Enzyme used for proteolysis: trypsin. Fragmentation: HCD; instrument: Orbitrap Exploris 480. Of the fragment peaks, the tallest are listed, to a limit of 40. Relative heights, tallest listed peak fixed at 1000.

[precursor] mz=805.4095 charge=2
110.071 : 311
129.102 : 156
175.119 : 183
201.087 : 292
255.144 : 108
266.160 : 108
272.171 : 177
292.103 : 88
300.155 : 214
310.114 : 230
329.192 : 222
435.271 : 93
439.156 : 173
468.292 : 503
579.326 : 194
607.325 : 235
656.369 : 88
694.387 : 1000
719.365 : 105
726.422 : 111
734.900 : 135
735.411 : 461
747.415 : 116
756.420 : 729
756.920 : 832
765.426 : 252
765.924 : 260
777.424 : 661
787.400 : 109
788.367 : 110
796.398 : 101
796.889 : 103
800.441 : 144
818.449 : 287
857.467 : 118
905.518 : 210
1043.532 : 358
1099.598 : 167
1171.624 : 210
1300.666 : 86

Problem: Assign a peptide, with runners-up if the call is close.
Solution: AEVLGHKT(ph)PEPVPR
Conf.: 99%

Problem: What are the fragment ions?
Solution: 175.119 y1; 272.171 y2; 468.292 y4; 694.387 y6; 201.087 b2; 300.155 b3; 607.325 b6; 735.411 b7; 255.144 y2-NH3; 579.326 y5-H2O; 777.424 y7-H3PO4; 905.518 y8-H3PO4; 1099.598 y10-H3PO4; 818.449 b8-H3PO4; 756.420 precursor-H3PO4^2+; 796.398 precursor-H2O^2+; 796.889 precursor-NH3^2+; 266.160 internal-HK; 292.103 internal-KT(ph)-H2O; 310.114 internal-KT(ph); 110.071 imm. H; 756.920 precursor-H3PO4^2+ isotope

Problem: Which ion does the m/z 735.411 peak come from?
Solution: The ion b7 accounts for m/z 735.411: the first 7 residues (AEVLGHK), charge 1+.

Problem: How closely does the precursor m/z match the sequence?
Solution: With a calculated m/z of 805.4085, the error comes to +1.2 ppm.